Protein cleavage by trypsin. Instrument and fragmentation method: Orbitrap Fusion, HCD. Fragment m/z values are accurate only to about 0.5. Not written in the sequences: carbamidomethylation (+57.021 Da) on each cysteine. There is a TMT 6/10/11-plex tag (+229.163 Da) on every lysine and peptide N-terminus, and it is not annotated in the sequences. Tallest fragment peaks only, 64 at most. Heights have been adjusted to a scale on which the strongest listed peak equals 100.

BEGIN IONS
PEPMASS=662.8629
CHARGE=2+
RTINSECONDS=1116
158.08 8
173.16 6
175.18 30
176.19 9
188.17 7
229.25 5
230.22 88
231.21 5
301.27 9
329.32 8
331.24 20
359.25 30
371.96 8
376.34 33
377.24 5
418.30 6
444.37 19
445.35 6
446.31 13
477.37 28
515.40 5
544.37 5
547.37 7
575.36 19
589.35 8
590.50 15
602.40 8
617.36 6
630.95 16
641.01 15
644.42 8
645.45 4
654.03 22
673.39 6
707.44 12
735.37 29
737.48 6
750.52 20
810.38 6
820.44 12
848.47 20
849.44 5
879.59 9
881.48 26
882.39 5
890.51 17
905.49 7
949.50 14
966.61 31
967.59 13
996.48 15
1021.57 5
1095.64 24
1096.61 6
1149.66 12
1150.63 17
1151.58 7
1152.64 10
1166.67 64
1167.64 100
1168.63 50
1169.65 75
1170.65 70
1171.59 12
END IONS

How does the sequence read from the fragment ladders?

A neutral mass of 1323.711 Da follows from the precursor at m/z 662.8629 with charge 2+.

Here is the y series, read from the C-terminus and starting from water plus a proton (19.018):
y1 376.34: +357.32 = K(+229.16)
y2 477.37: +101.03 = T
y3 590.50: +113.13 = L/I
y4 750.52: +160.02 = C(+57.02)
y5 879.59: +129.07 = E
y6 966.61: +87.02 = S
Interval from the last y ion to the full peptide (MH+): 358.11 = E with the terminal +229.16

b-ion ladder, read starting at the N-terminus, from a single proton (1.007):
b1 359.25: +358.24 = E with the terminal +229.16
b2 446.31: +87.06 = S
b3 575.36: +129.05 = E
b4 735.37: +160.01 = C(+57.02)
b5 848.47: +113.10 = L/I
b6 949.50: +101.03 = T
Step from the final b ion to the whole peptide (MH+ - H2O): 357.21 = K(+229.16)

The matched sequence, ESECITK, has a theoretical mass of 1323.711 Da. The ladders do not distinguish L from I.

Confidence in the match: confident
Peak identities: 331.24 a1; 359.25 b1; 376.34 y1; 377.24 y1 M+1; 418.30 a2; 446.31 b2; 477.37 y2; 547.37 a3; 575.36 b3; 590.50 y3; 654.03 prec-H2O++; 735.37 b4; 750.52 y4; 820.44 a5; 848.47 b5; 849.44 b5 M+1; 879.59 y5; 949.50 b6; 966.61 y6; 967.59 y6 M+1